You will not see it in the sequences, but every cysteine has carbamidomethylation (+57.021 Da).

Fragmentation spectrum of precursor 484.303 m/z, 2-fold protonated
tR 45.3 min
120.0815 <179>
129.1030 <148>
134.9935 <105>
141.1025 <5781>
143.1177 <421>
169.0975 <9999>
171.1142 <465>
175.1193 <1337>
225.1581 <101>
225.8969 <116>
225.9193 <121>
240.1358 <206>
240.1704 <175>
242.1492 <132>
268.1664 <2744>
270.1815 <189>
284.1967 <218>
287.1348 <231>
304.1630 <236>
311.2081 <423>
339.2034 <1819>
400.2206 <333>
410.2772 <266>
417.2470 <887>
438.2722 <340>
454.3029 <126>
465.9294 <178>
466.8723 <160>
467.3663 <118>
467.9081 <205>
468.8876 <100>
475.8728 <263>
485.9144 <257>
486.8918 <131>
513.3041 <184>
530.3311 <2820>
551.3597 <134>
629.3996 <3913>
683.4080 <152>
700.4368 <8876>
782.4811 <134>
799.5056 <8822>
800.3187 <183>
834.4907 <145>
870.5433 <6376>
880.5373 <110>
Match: PAVAVLLER (99%)
Formula: C44H78N12O12
Bond coverage: 8 of 8
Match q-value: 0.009
Order not shown by the fragments: none
Peak labels: 141.10 -> a2, 143.12 -> int. AV-28, 169.10 -> b2, 171.11 -> int. AV, 175.12 -> y1, 240.17 -> a3, 242.15 -> int. AVA, 268.17 -> b3, 270.18 -> int. VAV, 284.20 -> int. AVL, 287.13 -> y2-17, 304.16 -> y2, 311.21 -> a4, 339.20 -> b4, 400.22 -> y3-17, 410.28 -> a5, 417.25 -> y3, 438.27 -> b5, 513.30 -> y4-17, 530.33 -> y4, 551.36 -> b6, 629.40 -> y5, 683.41 -> y6-17, 700.44 -> y6, 782.48 -> y7-17, 799.51 -> y7, 870.54 -> y8

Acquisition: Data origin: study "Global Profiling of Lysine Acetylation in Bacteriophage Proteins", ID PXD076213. The study profiles lysine acetylation across the proteome of the Acinetobacter baumannii phage vB_AbaM_DLP3. It compares purified phage particles with phage-infected host cells sampled 15 minutes after infection, and tests several protein solubilisation methods (urea, RapiGest, deoxycholate) to improve coverage. The enzyme used for digestion was trypsin. Instrument and fragmentation method: Q Exactive HF, HCD.